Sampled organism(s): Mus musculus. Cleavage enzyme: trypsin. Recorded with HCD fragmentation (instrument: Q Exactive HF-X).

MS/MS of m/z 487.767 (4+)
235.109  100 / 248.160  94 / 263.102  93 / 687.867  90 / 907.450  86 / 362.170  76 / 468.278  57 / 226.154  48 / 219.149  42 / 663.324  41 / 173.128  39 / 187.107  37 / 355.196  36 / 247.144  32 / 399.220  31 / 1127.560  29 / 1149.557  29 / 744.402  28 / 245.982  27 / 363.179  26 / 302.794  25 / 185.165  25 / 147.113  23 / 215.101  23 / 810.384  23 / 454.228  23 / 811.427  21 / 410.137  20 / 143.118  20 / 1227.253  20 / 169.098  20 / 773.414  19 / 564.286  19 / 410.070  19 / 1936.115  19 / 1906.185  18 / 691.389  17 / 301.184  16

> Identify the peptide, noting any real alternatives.
VDFVIPKELPFGDKDTK (0.99)

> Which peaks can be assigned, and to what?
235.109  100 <internal DF-CO> / 248.160  94 <y2> / 263.102  93 <internal DF> / 687.867  90 <y12++> / 907.450  86 <y8> / 362.170  76 <b3> / 468.278  57 <internal IPKE> / 226.154  48 <internal PK> / 219.149  42 <internal FV-CO> / 663.324  41 <y6> / 173.128  39 <unassigned> / 187.107  37 <a2> / 355.196  36 <internal PKE> / 247.144  32 <internal FV> / 399.220  31 <unassigned> / 1127.560  29 <unassigned> / 1149.557  29 <y10> / 744.402  28 <y13++> / 245.982  27 <unassigned> / 363.179  26 <unassigned> / 302.794  25 <unassigned> / 185.165  25 <unassigned> / 147.113  23 <y1> / 215.101  23 <b2> / 810.384  23 <y7> / 454.228  23 <y8++> / 811.427  21 <unassigned> / 410.137  20 <unassigned> / 143.118  20 <unassigned> / 1227.253  20 <unassigned> / 169.098  20 <unassigned> / 773.414  19 <unassigned> / 564.286  19 <unassigned> / 410.070  19 <unassigned> / 1936.115  19 <unassigned> / 1906.185  18 <unassigned> / 691.389  17 <unassigned> / 301.184  16 <unassigned>

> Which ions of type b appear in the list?
b2 and b3.